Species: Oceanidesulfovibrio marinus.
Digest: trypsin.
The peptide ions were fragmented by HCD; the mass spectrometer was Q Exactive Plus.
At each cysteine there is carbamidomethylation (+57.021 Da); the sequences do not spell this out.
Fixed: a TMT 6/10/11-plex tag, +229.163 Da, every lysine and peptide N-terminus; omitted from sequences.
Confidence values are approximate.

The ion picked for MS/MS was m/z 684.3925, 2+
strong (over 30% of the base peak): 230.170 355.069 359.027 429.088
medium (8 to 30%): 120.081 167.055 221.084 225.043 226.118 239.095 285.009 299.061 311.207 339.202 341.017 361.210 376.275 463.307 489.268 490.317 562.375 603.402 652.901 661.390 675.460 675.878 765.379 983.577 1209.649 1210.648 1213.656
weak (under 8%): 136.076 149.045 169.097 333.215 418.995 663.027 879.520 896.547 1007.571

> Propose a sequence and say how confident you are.
MQFELNK
How sure: 99%
Alternatives: none found

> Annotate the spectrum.
whole tag at 230.170, y1 at 376.275, b1 at 361.210, b2 at 489.268, y2 at 490.317, parent-17(2+) at 675.878, y3 at 603.402, immonium F at 120.081, b4 at 765.379, a1 at 333.215, y5 at 879.520, y6 at 1007.571